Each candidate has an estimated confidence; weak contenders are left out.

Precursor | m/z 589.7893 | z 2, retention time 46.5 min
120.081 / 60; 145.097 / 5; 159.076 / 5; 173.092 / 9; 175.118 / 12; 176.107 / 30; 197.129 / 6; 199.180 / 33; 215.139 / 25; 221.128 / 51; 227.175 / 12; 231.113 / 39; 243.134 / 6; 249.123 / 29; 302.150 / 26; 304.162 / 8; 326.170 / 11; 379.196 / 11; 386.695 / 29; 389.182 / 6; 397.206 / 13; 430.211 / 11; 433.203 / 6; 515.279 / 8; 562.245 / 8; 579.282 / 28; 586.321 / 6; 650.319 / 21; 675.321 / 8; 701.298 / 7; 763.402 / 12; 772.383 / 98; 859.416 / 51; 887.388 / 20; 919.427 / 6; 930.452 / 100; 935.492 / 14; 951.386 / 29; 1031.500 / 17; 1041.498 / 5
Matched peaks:
930.452  y(8)+
772.383  y(6)+
120.081  immonium F
859.416  y(7)+
221.128  a(2)+
231.113  b(2)-H2O+
249.123  b(2)+
386.695  y(6)++
302.150  b(3)-H2O+
1031.500  y(9)+
175.118  y(1)+
430.211  y(7)++
173.092  int TA
562.245  y(4)+
304.162  y(2)+
433.203  y(3)+
389.182  b(4)-H2O+
159.076  int AS
145.097  int TA-CO
Plausible peptides:
1. FTASPLEEER, 99%
Mods: none; Mass error: +2.1 ppm; Intensity explained: 65%; Backbone bonds with an ion: 8 of 9; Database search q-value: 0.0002; From protein: Biliverdin reductase A (Blvra, P46844); Position in protein: 151-160; Organism: Rattus norvegicus; Measured neutral mass: 1177.564 Da
Likely also present: EITALAPSTM(ox)K/2 at m/z 589.31, with b(2)+ 243.134, y(5)+ 579.282, y(6)+ 650.319, y(7)+ 763.402, y(9)+ 935.492

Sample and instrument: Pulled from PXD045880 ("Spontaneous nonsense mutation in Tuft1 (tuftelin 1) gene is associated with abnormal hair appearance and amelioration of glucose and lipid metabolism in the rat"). The sample was obtained from Rattus norvegicus. The sample: strain: BXH6 recombinant inbred; material: liver; genotype: Tuft1 nonsense mutant. Enzyme used for proteolysis: trypsin. Note that the data were acquired on Orbitrap Exploris 480 with HCD fragmentation.